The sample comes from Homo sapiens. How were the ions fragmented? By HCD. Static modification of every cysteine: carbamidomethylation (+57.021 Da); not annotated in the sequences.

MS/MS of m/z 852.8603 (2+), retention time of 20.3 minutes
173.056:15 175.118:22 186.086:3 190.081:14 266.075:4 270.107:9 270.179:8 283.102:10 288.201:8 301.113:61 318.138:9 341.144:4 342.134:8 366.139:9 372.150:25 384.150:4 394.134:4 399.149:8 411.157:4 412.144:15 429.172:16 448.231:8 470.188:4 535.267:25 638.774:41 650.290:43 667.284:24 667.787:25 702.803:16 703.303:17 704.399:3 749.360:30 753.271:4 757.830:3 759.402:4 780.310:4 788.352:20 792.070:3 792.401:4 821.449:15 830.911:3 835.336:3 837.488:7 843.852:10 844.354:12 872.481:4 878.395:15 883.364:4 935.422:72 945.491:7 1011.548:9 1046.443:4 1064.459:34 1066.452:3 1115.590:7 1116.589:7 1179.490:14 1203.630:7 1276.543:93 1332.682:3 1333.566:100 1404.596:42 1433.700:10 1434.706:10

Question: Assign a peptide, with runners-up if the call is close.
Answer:
1) DGQAGPDEGEVDSCLR (confident, 99%)

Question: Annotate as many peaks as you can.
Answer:
mz,ion
175.118,y(1)
288.201,y(2)
448.231,y(3)
535.267,y(4)
650.290,y(5)
749.360,y(6)
878.395,y(7)
935.422,y(8)
1064.459,y(9)
1179.490,y(10)
1276.543,y(11)
638.774,y(11)++
1333.566,y(12)
667.284,y(12)++
1404.596,y(13)
702.803,y(13)++
173.056,b(2)
301.113,b(3)
372.150,b(4)
429.172,b(5)
757.830,y(14)-H2O++
283.102,b(3)-H2O
411.157,b(5)-H2O
412.144,b(5)-NH3
753.271,b(8)-NH3
843.852,parent-H2O++
186.086,internal GQ
270.107,internal GPD
341.144,internal AGPD
399.149,internal GPDE
667.787,y(12)++ isotope
703.303,y(13)++ isotope
844.354,parent-H2O++ isotope

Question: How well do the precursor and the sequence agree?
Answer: The calculated m/z is 852.8601, so the error is +0.2 ppm.

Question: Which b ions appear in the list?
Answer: b2, b3, b4 and b5.

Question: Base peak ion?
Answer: The peak at m/z 1333.566 is assigned to y(12), which represents the last 12 residues (GPDEGEVDSCLR), charge 1+.

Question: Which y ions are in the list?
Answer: y1, y2, y3, y4, y5, y6, y7, y8, y9, y10, y11, y12 and y13.